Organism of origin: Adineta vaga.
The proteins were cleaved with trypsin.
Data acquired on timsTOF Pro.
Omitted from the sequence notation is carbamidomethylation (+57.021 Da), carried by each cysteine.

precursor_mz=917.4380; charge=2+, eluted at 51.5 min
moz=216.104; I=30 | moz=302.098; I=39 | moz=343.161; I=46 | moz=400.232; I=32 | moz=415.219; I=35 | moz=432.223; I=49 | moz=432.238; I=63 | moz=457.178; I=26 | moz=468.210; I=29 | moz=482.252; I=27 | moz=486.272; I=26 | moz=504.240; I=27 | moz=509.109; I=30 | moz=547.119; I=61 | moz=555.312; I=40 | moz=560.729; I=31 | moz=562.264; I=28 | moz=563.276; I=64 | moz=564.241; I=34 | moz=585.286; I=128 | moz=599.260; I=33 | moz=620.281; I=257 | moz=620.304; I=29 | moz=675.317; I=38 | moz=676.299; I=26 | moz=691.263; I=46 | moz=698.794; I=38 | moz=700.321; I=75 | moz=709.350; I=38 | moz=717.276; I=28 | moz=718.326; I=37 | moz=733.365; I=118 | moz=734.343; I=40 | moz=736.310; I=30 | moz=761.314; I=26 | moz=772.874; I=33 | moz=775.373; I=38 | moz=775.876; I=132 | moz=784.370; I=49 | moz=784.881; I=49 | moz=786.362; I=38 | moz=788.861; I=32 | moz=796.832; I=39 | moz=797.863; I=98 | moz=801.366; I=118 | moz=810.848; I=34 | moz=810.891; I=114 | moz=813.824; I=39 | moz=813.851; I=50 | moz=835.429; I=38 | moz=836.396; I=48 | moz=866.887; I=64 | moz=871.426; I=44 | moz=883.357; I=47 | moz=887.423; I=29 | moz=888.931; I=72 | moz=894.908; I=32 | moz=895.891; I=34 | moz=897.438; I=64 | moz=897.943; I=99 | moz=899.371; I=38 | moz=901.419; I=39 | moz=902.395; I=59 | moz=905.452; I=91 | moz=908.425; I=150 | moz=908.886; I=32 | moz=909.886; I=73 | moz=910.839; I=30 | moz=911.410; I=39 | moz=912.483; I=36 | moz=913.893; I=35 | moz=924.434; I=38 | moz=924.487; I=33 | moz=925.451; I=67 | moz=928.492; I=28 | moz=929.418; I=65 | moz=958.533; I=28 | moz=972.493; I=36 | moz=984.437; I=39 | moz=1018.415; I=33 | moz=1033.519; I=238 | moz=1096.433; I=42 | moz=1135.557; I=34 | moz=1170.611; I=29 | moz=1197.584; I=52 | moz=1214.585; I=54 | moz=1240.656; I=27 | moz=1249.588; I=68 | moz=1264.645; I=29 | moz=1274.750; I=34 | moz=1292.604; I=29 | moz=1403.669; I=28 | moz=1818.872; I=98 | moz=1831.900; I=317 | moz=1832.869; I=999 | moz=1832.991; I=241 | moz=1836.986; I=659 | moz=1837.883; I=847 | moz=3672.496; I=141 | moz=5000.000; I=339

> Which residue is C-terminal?
Arginine [R].

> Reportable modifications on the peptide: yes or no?
No modification to report.

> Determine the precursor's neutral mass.
That works out to 1832.861 Da: (m/z − 1.00728) × 2.

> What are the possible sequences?
VDALGEDTQATLGMEQR
ID confidence: confident

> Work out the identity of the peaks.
{"y_3": 432.223, "b_6": 585.286, "y_5": 620.281, "b_7": 700.321, "y_13(2+)": 718.326, "y_6": 733.365, "b_8": 801.366, "y_8": 905.452, "precursor-18(2+)": 908.425, "b_9-18": 911.410, "b_9": 929.418, "y_9": 1033.519, "b_12-17": 1197.584, "b_12": 1214.585, "y_11": 1249.588}

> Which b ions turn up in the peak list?
b6, b7, b8, b9 and b12.

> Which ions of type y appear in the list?
y3, y5, y6, y8, y9, y11 and y13.

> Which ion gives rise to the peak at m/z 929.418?
The identity of the m/z 929.418 peak is b_9: the first 9 residues (VDALGEDTQ), charge 1+.